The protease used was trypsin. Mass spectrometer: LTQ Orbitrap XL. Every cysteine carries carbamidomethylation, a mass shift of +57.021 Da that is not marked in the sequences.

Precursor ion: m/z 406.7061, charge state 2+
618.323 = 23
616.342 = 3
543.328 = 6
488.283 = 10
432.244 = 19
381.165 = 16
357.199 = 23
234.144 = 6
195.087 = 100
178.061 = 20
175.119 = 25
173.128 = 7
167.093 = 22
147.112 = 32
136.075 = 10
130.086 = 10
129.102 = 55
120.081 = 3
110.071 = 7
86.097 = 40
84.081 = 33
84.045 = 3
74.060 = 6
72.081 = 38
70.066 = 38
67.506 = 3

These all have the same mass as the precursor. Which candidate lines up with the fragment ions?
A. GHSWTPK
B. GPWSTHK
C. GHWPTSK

C = GHWPTSK.

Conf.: very high
Ion assignments: 70.07 is immonium P, 74.06 is immonium T, 84.08 is immonium K-NH3, 110.07 is immonium H, 129.10 is y1-H2O, 130.09 is y1-NH3, 147.11 is y1, 167.09 is a2, 195.09 is b2, 234.14 is y2, 381.17 is b3, 432.24 is y4, 618.32 is y5